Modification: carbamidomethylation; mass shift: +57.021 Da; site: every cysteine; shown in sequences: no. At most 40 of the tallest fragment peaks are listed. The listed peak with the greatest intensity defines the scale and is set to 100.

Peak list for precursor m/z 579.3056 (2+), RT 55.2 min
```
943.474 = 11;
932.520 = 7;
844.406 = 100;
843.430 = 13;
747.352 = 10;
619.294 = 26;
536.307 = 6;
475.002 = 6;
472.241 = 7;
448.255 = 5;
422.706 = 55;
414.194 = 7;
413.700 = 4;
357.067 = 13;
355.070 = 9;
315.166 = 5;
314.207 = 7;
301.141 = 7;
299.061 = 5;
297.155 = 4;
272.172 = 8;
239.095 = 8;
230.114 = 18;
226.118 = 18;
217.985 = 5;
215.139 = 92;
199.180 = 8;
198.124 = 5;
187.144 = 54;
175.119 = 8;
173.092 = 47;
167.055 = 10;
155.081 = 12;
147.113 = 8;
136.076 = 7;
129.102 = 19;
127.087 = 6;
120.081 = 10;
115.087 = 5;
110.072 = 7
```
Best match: TLVPQSGWGGR (confident, 98%)
Mods: none | Chemical formula: C51H80N16O15 | Calculated mass: 1156.5989 Da | Precursor mass error: -1.9 ppm | Matched intensity: 61% | Bonds covered: 5 of 10 | Protein: Probable 26S proteasome regulatory subunit p27 (A0A0F7SP01) | Protein positions: 198-208 | Taxon: Phaffia rhodozyma | Observed mass: 1156.597 Da
Ion assignments:
- y1+, 175.119
- a2+, 187.144
- int. PQ-CO, 198.124
- b2+, 215.139
- int. PQ, 226.118
- b3+, 314.207
- y8-H2O++, 413.700
- y8-NH3++, 414.194
- y8++, 422.706
- y9++, 472.241
- y6+, 619.294
- y7+, 747.352
- y8+, 844.406
- y9+, 943.474

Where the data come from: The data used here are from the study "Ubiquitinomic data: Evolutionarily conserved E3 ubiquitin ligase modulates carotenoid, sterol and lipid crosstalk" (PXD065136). Origin (species): Phaffia rhodozyma. Recorded for this sample: strain: CBS 6938; material: cells; time: 12 h culture; extract: K-ε-GG ubiquitin remnant peptide enrichment. Digestion was done with trypsin. Precursors were fragmented using HCD; instrument: Q Exactive HF-X.